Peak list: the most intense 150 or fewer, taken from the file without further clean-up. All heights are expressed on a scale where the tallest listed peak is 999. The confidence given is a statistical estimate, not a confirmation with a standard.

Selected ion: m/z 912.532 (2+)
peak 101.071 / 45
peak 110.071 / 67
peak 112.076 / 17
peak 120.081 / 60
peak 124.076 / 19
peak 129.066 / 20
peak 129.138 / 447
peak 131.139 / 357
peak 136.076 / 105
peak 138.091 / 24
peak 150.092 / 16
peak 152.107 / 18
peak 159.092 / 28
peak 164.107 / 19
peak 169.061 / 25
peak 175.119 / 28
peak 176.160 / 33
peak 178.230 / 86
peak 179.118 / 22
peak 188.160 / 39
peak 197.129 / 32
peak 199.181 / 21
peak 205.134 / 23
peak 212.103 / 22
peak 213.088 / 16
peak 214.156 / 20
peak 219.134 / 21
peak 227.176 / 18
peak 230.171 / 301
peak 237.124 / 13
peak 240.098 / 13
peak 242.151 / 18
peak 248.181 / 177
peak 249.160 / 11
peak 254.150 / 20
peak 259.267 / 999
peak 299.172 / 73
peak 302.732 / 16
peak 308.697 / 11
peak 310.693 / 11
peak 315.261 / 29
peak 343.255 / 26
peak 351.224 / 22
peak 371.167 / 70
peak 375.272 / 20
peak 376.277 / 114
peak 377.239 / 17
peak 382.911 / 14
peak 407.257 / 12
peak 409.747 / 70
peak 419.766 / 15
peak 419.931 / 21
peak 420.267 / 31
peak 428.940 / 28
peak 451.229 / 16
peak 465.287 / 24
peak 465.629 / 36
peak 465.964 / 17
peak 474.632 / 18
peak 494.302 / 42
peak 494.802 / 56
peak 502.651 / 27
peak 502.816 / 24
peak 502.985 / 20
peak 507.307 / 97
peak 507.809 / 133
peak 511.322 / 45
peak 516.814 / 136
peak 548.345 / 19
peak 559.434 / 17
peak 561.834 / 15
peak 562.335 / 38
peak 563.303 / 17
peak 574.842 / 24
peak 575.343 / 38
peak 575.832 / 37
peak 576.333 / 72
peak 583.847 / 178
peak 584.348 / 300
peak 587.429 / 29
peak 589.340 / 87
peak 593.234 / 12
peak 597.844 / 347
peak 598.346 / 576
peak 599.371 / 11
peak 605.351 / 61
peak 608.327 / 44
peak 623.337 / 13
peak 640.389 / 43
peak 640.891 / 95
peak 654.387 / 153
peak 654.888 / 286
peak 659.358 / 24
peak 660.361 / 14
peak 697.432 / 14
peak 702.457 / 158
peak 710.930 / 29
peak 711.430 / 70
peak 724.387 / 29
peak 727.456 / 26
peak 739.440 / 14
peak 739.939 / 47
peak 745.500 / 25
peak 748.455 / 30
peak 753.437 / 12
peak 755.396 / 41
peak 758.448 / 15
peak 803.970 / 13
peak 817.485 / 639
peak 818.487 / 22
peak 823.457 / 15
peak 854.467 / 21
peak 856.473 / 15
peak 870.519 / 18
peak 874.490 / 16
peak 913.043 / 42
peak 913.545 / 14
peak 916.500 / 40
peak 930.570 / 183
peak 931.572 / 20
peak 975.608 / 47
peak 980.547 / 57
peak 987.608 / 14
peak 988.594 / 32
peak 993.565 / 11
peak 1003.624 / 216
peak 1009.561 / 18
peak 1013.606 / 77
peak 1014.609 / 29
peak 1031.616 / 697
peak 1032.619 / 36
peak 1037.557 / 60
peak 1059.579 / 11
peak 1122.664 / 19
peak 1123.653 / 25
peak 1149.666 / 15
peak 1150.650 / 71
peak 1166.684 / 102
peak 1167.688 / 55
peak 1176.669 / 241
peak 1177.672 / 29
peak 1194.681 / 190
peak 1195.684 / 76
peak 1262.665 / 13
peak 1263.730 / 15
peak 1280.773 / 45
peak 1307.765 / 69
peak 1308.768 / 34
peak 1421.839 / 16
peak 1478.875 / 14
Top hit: (tmt)-K(tmt)DDLTYILGQLS, 99%
Formula: C77[13C]8H140N16[15N]2O25 | Theoretical neutral mass: 1823.0446 Da | Cleavages seen: 10 of 11 | From protein: Phosphoserine phosphatase RsbX (rsbX, P17906) | Protein's organism: Bacillus subtilis | Stretches of unproven order: L11-S12
Fragment ions: b5 1031.62; b3 817.49; reporter ion 129.14; reporter ion 131.14; b6^2 597.84; cleaved tag 230.17; b6-H2O 1176.67; a5 1003.62; b6 1194.68; b4 930.57; b2 702.46; b7^2 654.39; immonium Y 136.08; a6 1166.68; b5-H2O 1013.61; b6+i 1195.68; internal LGQ 299.17; b7 1307.77; a6+i 1167.69; immonium Q 101.07; b5+i 1032.62; b7+i 1308.77; b1 587.43; b5-H2O+i 1014.61; b6-H2O+i 1177.67; b8^2 710.93; b3+i 818.49; y2 219.13; b4+i 931.57; a1 559.43; b9^2 739.44

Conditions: Species: Bacillus subtilis PY79. Sample conditions: strain: PY79; material: mature spores; extract: high pH reversed-phase peptide fraction; fraction: 6. The protease here was trypsin. Measurements were performed with Orbitrap Fusion as the instrument.